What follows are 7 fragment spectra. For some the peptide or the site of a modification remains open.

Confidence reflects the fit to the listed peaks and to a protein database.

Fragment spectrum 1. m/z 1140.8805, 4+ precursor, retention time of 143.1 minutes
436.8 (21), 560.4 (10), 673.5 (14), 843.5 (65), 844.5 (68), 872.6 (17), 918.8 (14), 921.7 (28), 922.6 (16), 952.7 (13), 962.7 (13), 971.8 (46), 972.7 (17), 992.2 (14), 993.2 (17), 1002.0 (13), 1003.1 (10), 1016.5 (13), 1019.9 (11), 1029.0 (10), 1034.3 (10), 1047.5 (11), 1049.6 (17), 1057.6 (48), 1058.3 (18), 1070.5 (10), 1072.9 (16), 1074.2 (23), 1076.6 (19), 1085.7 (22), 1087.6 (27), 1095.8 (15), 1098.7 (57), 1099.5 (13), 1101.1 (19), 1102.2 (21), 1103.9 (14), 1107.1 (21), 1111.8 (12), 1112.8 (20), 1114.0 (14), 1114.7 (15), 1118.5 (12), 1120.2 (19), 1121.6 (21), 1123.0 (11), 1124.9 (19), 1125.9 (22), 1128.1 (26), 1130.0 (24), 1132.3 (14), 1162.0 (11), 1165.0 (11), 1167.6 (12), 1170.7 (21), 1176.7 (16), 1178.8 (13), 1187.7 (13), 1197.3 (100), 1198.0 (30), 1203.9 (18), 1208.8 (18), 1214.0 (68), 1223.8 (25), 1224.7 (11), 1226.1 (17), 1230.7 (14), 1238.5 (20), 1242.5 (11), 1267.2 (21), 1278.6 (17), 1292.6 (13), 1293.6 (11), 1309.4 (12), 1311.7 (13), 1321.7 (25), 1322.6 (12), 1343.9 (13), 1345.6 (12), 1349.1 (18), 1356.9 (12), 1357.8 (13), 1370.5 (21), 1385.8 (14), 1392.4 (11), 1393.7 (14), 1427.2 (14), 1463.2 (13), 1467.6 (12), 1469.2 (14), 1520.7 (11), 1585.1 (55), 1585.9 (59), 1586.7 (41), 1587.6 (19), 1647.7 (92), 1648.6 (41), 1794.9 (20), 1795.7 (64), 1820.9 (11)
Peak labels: 921.7 [y5] | 1125.9 [y7] | 1427.2 [y22++] | 1647.7 [y27++] | 1098.7 [y27+++] | 1197.3 [y30+++] | 560.4 [b3] | 673.5 [b4] | 872.6 [b7] | 971.8 [b8] | 1178.8 [b22++] | 1585.9 [b29++] | 1214.0 [b33+++] | 1165.0 [y29+++ or b32+++] | 922.6 [y5 M+1] | 972.7 [b8 M+1]
Best hit: (tmtpro)-AIAIAAGVPVVPGTDAPITSLHEAHEFSNTYGFPIIFK(tmtpro) selected as M+1 [70%]; else (tmtpro)-AIAIAAGVPVVPGTDAPITSLHEAHEFSN(deam)TYGFPIIFK(tmtpro) [30%]

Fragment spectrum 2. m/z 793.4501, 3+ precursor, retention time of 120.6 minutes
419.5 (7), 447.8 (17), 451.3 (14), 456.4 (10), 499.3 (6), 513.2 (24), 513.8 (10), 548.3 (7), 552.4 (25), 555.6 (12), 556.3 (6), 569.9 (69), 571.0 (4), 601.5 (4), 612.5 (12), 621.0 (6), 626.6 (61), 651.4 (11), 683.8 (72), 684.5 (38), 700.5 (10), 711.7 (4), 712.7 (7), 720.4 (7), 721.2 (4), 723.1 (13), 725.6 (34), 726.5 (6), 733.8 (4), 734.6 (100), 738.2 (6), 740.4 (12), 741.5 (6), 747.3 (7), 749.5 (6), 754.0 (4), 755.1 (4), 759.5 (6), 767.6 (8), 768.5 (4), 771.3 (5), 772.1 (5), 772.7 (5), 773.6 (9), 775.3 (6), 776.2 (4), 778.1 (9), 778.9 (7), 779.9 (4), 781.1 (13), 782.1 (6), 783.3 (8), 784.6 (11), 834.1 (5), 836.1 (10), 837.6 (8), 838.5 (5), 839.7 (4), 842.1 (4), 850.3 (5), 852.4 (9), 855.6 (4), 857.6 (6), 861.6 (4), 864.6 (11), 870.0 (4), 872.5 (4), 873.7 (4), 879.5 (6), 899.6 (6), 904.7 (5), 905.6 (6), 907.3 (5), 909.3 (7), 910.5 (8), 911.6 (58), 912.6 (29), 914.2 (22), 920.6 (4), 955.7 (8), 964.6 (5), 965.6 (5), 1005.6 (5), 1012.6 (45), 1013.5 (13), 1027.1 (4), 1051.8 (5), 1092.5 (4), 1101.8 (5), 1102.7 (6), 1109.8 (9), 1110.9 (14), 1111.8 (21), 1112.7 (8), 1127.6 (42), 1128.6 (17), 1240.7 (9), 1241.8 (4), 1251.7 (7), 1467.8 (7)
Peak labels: 451.3 [y1] | 552.4 [y2] | 651.4 [y3] | 911.6 [y5] | 456.4 [y5++] | 1012.6 [y6] | 1127.6 [y7] | 1240.7 [y8] | 621.0 [y8++] | 700.5 [b4] | 837.6 [b5] | 447.8 [b6++] | 513.2 [b7++] | 569.9 [b8++] | 1251.7 [b9] | 626.6 [b9++] | 683.8 [b10++] | 1467.8 [b11] | 734.6 [b11++] | 864.6 [b13++] | 914.2 [b14++] | 725.6 [b11-H2O++] | 838.5 [b5 M+1] | 912.6 [y5 M+1] | 1013.5 [y6 M+1] | 1128.6 [y7 M+1] | 1241.8 [y8 M+1]
Best hit: (tmtpro)-QGPLHGMLIN(deam)TPYVTK(tmtpro) [98%]

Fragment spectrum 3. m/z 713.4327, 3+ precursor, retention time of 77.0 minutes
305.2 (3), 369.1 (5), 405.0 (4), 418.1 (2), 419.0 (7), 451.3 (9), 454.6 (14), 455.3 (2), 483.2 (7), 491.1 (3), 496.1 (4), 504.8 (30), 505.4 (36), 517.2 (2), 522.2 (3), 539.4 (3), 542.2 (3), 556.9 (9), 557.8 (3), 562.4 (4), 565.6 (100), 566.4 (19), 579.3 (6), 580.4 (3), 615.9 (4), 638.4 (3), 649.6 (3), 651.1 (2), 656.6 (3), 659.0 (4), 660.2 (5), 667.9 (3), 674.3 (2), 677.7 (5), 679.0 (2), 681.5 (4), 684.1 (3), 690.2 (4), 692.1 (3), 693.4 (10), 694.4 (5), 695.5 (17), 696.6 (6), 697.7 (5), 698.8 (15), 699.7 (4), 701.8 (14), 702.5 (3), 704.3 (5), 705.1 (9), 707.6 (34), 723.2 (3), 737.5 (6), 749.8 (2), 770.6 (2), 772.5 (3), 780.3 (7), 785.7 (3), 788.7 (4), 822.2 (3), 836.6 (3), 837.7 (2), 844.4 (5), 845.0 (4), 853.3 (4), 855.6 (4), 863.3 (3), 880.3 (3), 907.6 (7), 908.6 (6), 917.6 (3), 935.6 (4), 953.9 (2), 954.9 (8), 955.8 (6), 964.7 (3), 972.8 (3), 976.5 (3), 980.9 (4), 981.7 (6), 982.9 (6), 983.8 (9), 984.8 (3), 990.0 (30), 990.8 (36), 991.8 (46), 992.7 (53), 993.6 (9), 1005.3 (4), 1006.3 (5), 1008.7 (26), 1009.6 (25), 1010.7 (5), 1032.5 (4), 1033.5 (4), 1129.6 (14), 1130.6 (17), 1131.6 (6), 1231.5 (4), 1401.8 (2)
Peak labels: 451.3 [y1] | 579.3 [y2] | 1033.5 [y6] | 1130.6 [y7] | 565.6 [y7++] | 1231.5 [y8] | 1401.8 [y10] | 701.8 [y10++] | 737.5 [b1] | 836.6 [b2] | 907.6 [b3] | 454.6 [b3++] | 1008.7 [b4] | 504.8 [b4++] | 990.8 [b4-H2O] | 707.6 [p-H2O+++] | 580.4 [y2 M+1] | 1131.6 [y7 M+1]
Best hit: (tmtpro)-K(tmtpro)VATPPNQN(deam)QK(tmtpro) [40%]; else (tmtpro)-K(tmtpro)VATPPNQNQK(tmtpro) selected as M+1 [25%]; else (tmtpro)-K(tmtpro)VATPPNQ(deam)NQK(tmtpro) [15%]; else (tmtpro)-K(tmtpro)VATPPNQNQ(deam)K(tmtpro) [10%]

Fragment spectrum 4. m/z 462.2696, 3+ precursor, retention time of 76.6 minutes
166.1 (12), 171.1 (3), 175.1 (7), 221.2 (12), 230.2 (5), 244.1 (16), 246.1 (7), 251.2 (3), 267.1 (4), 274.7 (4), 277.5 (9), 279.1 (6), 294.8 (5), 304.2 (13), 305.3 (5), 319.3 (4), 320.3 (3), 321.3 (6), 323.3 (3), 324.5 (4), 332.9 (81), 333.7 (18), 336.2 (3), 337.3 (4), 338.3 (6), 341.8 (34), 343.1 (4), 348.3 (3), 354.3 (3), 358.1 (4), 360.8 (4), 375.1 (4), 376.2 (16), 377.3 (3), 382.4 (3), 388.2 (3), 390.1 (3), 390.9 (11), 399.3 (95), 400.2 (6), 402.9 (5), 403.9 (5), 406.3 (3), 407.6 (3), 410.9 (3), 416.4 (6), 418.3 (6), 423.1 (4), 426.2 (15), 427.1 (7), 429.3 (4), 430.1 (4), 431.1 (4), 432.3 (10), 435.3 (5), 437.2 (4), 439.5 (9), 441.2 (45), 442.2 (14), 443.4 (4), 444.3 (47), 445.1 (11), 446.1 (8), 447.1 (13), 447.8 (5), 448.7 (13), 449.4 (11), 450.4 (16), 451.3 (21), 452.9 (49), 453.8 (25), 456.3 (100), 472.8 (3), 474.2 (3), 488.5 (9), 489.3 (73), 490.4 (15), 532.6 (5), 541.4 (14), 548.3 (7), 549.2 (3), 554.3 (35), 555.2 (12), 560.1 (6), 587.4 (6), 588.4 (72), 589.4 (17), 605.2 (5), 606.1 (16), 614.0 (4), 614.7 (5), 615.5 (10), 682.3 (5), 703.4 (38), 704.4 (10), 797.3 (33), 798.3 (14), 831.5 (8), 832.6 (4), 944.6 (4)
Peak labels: 175.1 [y1] | 304.2 [y2] | 441.2 [y3] | 221.2 [y3++] | 554.3 [y4] | 277.5 [y4++] | 682.3 [y5] | 341.8 [y5++] | 797.3 [y6] | 399.3 [y6++] | 448.7 [y7++] | 376.2 [b1] | 489.3 [b2] | 588.4 [b3] | 703.4 [b4] | 831.5 [b5] | 944.6 [b6] | 541.4 [b7++] | 606.1 [b8++] | 456.3 [p-H2O+++] | 377.3 [b1 M+1] | 442.2 [y3 M+1] | 490.4 [b2 M+1] | 555.2 [y4 M+1] | 589.4 [b3 M+1] | 704.4 [b4 M+1] | 798.3 [y6 M+1] | 832.6 [b5 M+1]
Best hit: (tmtpro)-ALVN(deam)QLHER [99%]

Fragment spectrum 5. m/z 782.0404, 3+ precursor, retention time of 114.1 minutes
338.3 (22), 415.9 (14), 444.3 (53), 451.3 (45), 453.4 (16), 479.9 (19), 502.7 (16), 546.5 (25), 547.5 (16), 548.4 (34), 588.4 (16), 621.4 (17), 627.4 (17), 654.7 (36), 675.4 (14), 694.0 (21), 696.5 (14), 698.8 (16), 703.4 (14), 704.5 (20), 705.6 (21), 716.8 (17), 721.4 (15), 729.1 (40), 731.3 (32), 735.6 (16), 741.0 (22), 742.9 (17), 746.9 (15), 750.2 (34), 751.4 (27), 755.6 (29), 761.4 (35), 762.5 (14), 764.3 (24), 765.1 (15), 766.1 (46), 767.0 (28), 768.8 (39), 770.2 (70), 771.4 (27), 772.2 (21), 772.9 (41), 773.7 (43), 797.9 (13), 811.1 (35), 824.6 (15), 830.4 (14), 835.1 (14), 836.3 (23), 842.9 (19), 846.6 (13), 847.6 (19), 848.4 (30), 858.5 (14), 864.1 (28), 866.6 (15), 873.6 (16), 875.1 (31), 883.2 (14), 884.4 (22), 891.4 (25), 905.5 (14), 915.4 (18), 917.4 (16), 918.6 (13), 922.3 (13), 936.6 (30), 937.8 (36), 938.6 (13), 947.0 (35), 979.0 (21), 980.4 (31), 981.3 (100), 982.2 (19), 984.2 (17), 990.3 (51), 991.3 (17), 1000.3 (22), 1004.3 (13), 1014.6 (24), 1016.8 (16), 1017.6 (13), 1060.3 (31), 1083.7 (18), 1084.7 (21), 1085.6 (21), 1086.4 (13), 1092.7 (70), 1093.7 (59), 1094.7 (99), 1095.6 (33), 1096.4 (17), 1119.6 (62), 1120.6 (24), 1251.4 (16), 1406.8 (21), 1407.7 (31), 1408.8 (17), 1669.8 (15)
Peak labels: 451.3 [y1] | 588.4 [y2] | 675.4 [y3] | 338.3 [y3++] | 847.6 [y5] | 1092.7 [y8] | 1407.7 [y10] | 704.5 [y10++] | 750.2 [b4] | 936.6 [b5] | 1251.4 [b7] | 835.1 [b12++] | 947.0 [b14++] | 830.4 [y5-NH3] | 1093.7 [y8 M+1] | 1408.8 [y10 M+1]
Best hit: (tmtpro)-MGPC(cam)WWESGTGDSHK(tmtpro) selected as M+1 [98%]

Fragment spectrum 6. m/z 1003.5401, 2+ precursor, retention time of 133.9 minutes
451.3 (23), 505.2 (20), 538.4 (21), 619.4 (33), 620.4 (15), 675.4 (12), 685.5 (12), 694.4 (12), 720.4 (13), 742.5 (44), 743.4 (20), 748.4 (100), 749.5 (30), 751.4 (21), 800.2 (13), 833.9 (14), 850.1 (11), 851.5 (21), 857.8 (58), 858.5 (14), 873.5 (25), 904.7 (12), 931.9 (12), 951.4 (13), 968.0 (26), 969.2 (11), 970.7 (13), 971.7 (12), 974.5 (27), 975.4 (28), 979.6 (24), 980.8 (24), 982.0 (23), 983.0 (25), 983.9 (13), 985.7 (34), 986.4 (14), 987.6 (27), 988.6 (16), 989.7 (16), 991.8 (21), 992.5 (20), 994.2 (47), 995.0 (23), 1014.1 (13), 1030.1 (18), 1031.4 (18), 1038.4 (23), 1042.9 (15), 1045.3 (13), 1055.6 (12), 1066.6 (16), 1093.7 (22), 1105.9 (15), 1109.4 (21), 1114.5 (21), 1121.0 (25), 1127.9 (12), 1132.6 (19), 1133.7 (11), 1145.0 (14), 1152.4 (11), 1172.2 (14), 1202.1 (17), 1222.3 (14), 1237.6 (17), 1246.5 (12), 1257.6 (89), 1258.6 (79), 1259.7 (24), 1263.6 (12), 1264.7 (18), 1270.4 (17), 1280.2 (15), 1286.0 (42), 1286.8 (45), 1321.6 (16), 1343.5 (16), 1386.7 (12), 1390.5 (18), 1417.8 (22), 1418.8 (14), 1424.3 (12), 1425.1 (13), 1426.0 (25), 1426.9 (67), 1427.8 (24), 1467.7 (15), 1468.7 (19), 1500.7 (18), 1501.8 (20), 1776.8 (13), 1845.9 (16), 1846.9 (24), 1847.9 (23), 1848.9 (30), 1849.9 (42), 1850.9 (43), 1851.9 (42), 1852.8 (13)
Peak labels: 451.3 [y1] | 538.4 [y2] | 685.5 [y3] | 742.5 [y4] | 873.5 [y5] | 974.5 [y6] | 1257.6 [y8] | 1386.7 [y9] | 1500.7 [y10] | 505.2 [b2] | 619.4 [b3] | 748.4 [b4] | 1132.6 [b7] | 1263.6 [b8] | 1467.7 [b10] | 1114.5 [b7-H2O] | 720.4 [a4] | 994.2 [p-H2O++] | 620.4 [b3 M+1] | 743.4 [y4 M+1] | 749.5 [b4 M+1] | 1133.7 [b7 M+1] | 1258.6 [y8 M+1] | 1501.8 [y10 M+1]
Best hit: (tmtpro)-TVNEPWTMGFSK(tmtpro) selected as M+1 [98%]

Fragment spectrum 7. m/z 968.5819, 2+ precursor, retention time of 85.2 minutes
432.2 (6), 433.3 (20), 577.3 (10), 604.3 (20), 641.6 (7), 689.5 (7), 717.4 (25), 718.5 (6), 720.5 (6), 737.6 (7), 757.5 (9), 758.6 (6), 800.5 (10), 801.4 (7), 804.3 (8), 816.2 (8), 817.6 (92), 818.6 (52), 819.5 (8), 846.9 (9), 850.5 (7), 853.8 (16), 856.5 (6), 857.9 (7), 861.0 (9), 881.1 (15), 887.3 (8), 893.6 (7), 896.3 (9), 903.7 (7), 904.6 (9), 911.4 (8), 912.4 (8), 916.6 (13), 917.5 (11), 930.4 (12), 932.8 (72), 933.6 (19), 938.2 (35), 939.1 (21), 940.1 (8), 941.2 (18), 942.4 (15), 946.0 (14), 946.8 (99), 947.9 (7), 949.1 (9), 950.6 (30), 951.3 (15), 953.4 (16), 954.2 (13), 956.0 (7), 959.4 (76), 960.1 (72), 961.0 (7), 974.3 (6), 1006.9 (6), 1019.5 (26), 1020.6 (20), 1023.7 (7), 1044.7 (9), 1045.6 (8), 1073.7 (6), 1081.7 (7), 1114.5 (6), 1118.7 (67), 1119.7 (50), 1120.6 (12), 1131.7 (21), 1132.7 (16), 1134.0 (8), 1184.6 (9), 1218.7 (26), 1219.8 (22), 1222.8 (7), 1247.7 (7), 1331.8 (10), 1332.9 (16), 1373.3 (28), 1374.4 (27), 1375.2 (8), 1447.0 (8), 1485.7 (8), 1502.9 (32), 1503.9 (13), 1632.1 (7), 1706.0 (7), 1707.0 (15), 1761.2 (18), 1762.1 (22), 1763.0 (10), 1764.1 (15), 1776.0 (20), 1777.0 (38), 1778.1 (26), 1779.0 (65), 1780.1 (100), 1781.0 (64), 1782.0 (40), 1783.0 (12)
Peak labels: 720.5 [y3] | 817.6 [y4] | 916.6 [y5] | 1044.7 [y6] | 1131.7 [y7] | 1218.7 [y8] | 1331.8 [y9] | 1502.9 [y11] | 433.3 [b1] | 604.3 [b3] | 717.4 [b4] | 804.3 [b5] | 1019.5 [b7] | 1118.7 [b8] | 1761.2 [b11] | 881.1 [b11++] | 800.5 [y4-NH3] | 689.5 [a4] | 959.4 [p-H2O++] | 718.5 [b4 M+1] | 818.6 [y4 M+1] | 1020.6 [b7 M+1] | 1119.7 [b8 M+1] | 1132.7 [y7 M+1] | 1219.8 [y8 M+1] | 1503.9 [y11 M+1] | 1762.1 [b11 M+1]
Best hit: (tmtpro)-QGNLSSQVPLK(tmtpro)R selected as M+1 [90%]; else (tmtpro)-QGNLSSQ(deam)VPLK(tmtpro)R [10%]

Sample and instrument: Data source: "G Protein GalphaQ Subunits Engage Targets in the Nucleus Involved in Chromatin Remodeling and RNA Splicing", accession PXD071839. Biological source: Homo sapiens. Biotin labeling (500 µM, 1 h), streptavidin pulldown, on-bead trypsin digestion, TMT10plex labeling, high-pH reversed-phase fractionation into 8 fractions; nano-LC C18 on Orbitrap Fusion with multinotch SPS-MS3; Proteome Discoverer 2.4. Recorded for this sample: strain: HEK293A; material: cells; extract: streptavidin pulldown of biotinylated proteins; multiplexed conditions: Galphaq(Q209L)-TurboID, Galphaq(wild type)-TurboID, TurboID-CaaX control. Proteins were digested with trypsin. Instrument and fragmentation method: Orbitrap Fusion, CID. Fragment masses are of low resolution, good to about 0.5 m/z.